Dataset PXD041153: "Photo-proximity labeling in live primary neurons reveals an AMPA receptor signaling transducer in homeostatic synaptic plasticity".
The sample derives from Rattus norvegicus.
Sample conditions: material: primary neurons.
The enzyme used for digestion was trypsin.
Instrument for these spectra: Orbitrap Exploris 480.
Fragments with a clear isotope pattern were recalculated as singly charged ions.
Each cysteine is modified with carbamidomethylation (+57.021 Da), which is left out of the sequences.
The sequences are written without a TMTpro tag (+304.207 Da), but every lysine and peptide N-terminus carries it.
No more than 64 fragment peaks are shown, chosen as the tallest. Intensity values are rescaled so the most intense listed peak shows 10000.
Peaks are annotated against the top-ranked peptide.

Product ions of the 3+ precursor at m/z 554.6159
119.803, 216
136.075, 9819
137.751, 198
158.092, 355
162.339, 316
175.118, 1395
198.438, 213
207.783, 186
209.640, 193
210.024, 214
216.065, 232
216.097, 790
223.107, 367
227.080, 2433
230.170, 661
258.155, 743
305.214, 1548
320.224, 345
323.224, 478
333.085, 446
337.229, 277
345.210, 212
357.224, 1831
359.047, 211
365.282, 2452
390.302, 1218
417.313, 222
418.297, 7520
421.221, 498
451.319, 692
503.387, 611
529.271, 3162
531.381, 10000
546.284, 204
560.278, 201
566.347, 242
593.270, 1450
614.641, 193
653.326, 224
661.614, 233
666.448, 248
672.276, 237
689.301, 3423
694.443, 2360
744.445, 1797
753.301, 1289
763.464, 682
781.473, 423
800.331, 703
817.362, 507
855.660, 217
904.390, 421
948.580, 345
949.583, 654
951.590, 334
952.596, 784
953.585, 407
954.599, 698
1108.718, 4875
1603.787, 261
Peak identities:
- y1 +R, 175.118
- y3 +VM[Oxidation], 421.221
- y5 +GD, 593.270
- y6 +C, 753.301
- b1 +I, 418.297
- b2 +L, 531.381
- b3 +Y, 694.443
- b4 +S, 781.473
- y1-NH3, 158.092
- y2-CH4SO, 258.155
- y3-CH4SO, 357.224
- y5-CH4SO, 529.271
- y6-CH4SO, 689.301
- y7-CH4SO, 817.362
- y8-CH4SO, 904.390
- b4-H2O, 763.464
- a1, 390.302
- a2, 503.387
- a3, 666.448
- internal SQ, 216.097
- internal CGD, 333.085
- imm(Y), 136.075
- tag ion, 305.214
Candidate: ILYSQCGDVM[Oxidation]R - confident, 99%
Chemical formula: C64[13C]7H117N17[15N]2O22S2
Explained intensity: 69%
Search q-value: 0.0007
Observed mass: 1660.826 Da
Residues the ladder does not order: G7-D8, V9-M10